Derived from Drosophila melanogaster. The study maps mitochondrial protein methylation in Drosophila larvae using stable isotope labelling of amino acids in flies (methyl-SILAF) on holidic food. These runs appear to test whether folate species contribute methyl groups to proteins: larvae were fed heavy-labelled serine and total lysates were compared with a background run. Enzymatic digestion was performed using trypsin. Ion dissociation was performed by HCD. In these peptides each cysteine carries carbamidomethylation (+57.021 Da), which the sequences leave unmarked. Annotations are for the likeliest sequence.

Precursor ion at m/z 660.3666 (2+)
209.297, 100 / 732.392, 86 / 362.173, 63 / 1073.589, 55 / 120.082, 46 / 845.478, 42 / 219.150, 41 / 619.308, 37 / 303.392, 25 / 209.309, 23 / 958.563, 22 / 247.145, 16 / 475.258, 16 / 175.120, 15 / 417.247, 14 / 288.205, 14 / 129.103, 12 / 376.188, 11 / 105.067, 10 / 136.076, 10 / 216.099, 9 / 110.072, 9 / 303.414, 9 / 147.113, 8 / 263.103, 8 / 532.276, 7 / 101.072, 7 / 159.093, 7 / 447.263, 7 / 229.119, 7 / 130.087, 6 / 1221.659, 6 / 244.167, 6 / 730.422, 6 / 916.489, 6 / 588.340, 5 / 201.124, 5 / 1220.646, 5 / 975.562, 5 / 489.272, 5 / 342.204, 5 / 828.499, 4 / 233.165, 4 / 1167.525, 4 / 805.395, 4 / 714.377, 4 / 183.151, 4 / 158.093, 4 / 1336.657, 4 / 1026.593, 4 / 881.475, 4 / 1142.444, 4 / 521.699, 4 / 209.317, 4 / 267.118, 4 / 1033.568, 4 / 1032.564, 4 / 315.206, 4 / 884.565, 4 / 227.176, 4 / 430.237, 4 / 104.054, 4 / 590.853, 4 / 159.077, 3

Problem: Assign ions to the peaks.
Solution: 175.120 -> y1 +R | 288.205 -> y2 +I | 417.247 -> y3 +E | 532.276 -> y4 +D | 619.308 -> y5 +S | 732.392 -> y6 +I | 845.478 -> y7 +I | 958.563 -> y8 +L | 1073.589 -> y9 +D | 247.145 -> b2 +VF | 362.173 -> b3 +D | 475.258 -> b4 +L | 588.340 -> b5 +I | 158.093 -> y1-NH3 | 714.377 -> y6-H2O | 219.150 -> a2 | 447.263 -> a4 | 201.124 -> int(IS) | 227.176 -> int(LI) | 229.119 -> int(DL) | 263.103 -> int(FD) | 342.204 -> int(DLI) | 376.188 -> int(FDL) | 489.272 -> int(FDLI) | 120.082 -> imm F

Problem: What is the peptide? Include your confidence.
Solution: VFDLIISDEIR
Confidence: very high, 99%